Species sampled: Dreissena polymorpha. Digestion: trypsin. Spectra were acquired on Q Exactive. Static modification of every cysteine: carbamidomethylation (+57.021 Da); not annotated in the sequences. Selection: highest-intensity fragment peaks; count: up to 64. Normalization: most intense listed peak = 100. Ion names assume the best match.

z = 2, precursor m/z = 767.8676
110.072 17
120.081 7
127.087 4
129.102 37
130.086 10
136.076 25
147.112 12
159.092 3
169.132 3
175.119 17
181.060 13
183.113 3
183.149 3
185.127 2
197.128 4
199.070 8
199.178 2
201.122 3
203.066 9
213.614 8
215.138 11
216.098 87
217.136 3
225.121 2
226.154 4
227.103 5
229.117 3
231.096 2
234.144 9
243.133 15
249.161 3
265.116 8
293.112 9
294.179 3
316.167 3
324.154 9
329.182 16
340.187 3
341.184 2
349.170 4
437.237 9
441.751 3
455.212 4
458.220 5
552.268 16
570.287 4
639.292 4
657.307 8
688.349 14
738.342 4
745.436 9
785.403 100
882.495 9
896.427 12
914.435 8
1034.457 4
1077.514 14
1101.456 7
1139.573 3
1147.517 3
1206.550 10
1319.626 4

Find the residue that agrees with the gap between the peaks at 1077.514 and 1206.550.
The separation is 129.036, consistent with glutamate (E) at residue mass 129.043.

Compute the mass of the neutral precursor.
With 1.00728 as the proton mass, (m/z − 1.00728) × 2 = 1533.721 Da.

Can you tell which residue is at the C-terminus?
It is lysine (K).

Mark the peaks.
147.112 (y1 +K); 234.144 (y2 +S); 349.170 (y3 +D); 688.349 (y6 +PEI); 785.403 (y7 +P); 914.435 (y8 +E); 1077.514 (y9 +Y); 1206.550 (y10 +E); 1319.626 (y11 +I); 216.098 (b2 +SQ); 329.182 (b3 +I); 458.220 (b4 +E); 129.102 (y1-H2O); 130.086 (y1-NH3); 896.427 (y8-H2O); 199.070 (b2-NH3); 201.122 (int ID-CO); 203.066 (int DS); 215.138 (int IE-CO); 225.121 (int IE-H2O); 227.103 (int EP); 229.117 (int ID); 243.133 (int IE); 265.116 (int EY-CO); 293.112 (int EY); 324.154 (int EPP); 340.187 (int PEI); 437.237 (int PPEI); 455.212 (int PEID); 552.268 (int PPEID); 639.292 (int PPEIDS); 136.076 (imm(Y))

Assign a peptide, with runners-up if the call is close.
SQIEYEPPEIDSK - almost certain

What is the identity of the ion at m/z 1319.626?
m/z 1319.626 is due to y11, that is, the last 11 residues (IEYEPPEIDSK), charge 1+.